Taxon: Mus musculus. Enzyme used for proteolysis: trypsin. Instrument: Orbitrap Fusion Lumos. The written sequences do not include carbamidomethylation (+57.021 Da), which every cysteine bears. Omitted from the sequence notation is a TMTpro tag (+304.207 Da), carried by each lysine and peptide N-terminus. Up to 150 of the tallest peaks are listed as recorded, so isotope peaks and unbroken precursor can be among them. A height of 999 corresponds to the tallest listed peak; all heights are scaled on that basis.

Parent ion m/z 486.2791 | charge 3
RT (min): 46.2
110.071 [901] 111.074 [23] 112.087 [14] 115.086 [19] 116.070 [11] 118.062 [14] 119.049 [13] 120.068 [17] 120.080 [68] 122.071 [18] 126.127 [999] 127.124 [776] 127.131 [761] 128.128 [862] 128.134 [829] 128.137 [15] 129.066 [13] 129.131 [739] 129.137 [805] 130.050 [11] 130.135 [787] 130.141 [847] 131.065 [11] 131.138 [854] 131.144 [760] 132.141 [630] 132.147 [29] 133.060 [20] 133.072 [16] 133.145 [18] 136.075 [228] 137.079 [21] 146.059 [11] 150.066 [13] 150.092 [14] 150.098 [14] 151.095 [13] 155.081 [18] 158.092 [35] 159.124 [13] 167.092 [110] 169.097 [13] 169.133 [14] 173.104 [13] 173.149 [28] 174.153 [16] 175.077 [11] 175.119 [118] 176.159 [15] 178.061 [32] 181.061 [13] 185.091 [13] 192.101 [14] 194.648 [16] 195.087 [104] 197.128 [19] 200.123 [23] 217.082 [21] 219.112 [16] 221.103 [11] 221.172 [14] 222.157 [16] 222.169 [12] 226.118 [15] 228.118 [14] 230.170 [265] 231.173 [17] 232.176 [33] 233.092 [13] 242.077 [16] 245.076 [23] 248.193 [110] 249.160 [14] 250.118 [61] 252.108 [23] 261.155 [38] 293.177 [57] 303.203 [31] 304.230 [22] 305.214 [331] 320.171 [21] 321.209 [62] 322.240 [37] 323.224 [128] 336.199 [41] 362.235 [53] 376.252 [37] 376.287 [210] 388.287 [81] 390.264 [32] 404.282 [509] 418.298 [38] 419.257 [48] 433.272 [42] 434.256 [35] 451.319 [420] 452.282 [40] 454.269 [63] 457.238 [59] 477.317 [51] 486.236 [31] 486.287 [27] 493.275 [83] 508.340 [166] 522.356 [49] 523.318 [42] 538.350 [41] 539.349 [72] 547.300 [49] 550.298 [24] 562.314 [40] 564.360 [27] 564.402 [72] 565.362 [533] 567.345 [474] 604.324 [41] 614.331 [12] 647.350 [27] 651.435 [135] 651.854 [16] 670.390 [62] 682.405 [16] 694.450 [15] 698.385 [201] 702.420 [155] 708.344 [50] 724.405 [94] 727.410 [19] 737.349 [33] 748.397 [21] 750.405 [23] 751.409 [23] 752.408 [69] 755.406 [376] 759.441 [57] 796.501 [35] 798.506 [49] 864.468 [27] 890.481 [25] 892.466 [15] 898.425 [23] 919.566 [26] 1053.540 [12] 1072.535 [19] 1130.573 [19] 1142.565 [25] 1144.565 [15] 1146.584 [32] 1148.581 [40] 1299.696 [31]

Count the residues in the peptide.
Residue count: 8.

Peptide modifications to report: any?
No, there is none to report.

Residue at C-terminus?
Lysine (K)

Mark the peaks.
  110.071 imm(H)
  111.074 imm(H) iso1
  126.127 tag reporter
  127.124 tag reporter
  127.131 tag reporter
  128.128 tag reporter
  128.134 tag reporter
  128.137 tag reporter
  129.131 tag reporter
  129.137 tag reporter
  130.135 tag reporter
  130.141 tag reporter
  131.138 tag reporter
  131.144 tag reporter
  132.141 tag reporter
  132.147 tag reporter
  133.145 tag reporter
  136.075 imm(Y)
  137.079 imm(Y) iso1
  167.092 GH-CO internal
  195.087 GH internal
  252.108 GHG internal
  305.214 cleaved tag
  376.287 a(1)
  404.282 b(1)
  451.319 y(1)
  508.340 y(2)
  539.349 a(2)
  565.362 y(3)
  567.345 b(2)
  670.390 a(3)
  698.385 b(3)
  702.420 y(4)
  727.410 a(4)
  755.406 b(4)
  759.441 y(5)
  864.468 a(5)
  890.481 y(6)
  892.466 b(5)
  1053.540 y(7)

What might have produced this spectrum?
VYMGHGGK (prob. 99%)

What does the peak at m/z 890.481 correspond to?
That peak, m/z 890.481, is y(6): the last 6 residues (MGHGGK), charge 1+.

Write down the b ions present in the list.
b1, b2, b3, b4 and b5.

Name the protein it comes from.
Cytosolic non-specific dipeptidase (Cndp2, Q9D1A2), residues 376 to 383.